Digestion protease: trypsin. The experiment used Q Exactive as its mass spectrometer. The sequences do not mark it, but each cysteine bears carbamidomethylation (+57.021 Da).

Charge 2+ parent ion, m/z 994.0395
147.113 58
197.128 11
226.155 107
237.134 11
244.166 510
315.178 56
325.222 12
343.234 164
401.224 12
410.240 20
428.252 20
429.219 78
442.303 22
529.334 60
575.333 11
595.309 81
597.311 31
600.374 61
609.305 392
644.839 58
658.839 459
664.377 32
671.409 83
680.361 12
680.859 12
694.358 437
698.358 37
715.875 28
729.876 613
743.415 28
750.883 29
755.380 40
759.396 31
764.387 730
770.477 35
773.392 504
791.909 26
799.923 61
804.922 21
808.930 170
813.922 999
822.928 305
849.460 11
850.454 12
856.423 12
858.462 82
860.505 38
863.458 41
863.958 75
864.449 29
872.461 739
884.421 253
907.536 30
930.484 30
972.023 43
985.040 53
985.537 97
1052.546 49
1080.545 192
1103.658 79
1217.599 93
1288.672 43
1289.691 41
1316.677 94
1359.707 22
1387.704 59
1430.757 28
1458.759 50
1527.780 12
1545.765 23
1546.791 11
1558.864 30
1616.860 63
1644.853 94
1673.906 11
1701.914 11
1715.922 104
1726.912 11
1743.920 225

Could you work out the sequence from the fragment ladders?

Precursor m/z = 994.0395, charge = 2+, neutral mass = 1986.064 Da.

Start at 19.018 (water plus a proton) and follow the y series from the C-terminus:
y1 147.113: +128.095 = K
y2 244.166: +97.053 = P
y3 343.234: +99.068 = V
y4 442.303: +99.069 = V
y5 529.334: +87.031 = S
y6 600.374: +71.040 = A
y7 671.409: +71.035 = A
y8 770.477: +99.068 = V
y9 907.536: +137.059 = H
y11 1103.658: +196.122 = a gap, perhaps P + V
y 1558.864: +455.206 = a gap, left open
End of the y ladder to MH+: 428.21 = a gap, left open

Reading from the N-terminal end, the b series starts at a proton (1.007):
b 315.178: +314.171 = a gap, perhaps K + W
b 429.219: +114.041 = N
b 597.311: +168.092 = a gap, perhaps A + P
b 698.358: +101.047 = T
b 755.380: +57.022 = G
b 884.421: +129.041 = E
b 1080.545: +196.124 = a gap, perhaps P + V
b 1217.599: +137.054 = H
b 1316.677: +99.078 = V
b 1387.704: +71.027 = A
b 1545.765: +158.061 = a gap, perhaps A + S, or G + T
b 1644.853: +99.088 = V
b 1743.920: +99.067 = V
Interval from the last b ion to the full peptide (MH+ less H2O): 225.14 = a gap, perhaps K + P

Combined: <314.171>N<168.092>TGE<196.124>HVAASVVPK. These steps give only the mass of each gap.

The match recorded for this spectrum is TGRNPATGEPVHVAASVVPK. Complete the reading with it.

314.171 Da is TGR, whose residues add up to 314.170.
168.092 Da is PA, whose residues add up to 168.090.
196.124 Da is PV, whose residues add up to 196.121.
Its calculated mass is 1986.065 Da, and the precursor gives 1986.064.

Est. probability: 0.99
Annotated peaks: b17-18(2+) 813.922; b18(2+) 872.461; b16-18(2+) 764.387; b15(2+) 729.876; y2 244.166; b16(2+) 773.392; b13(2+) 658.839; b14(2+) 694.358; b12(2+) 609.305; b17(2+) 822.928; b9 884.421; b18 1743.920; b11 1080.545; y3 343.234; y2-18 226.155; a18 1715.922; prec-18(2+)+i 985.537; b13 1316.677; b17 1644.853; b12 1217.599; y7 671.409; y11 1103.658; b4 429.219; b18-18(2+)+i 863.958; a17 1616.860; y6 600.374; y5 529.334; b14 1387.704; y1 147.113; b3 315.178; prec-18(2+) 985.040; a11 1052.546; a13 1288.672; b18-18(2+) 863.458; b8 755.380; b7 698.358; y8 770.477; b6 597.311; y16 1558.864; y9 907.536; b16 1545.765; a14 1359.707; y4 442.303; a9 856.423; b16-18 1527.780; a4 401.224; y3-18 325.222; internal VH 237.134; internal PVHVAA 575.333; internal PV 197.128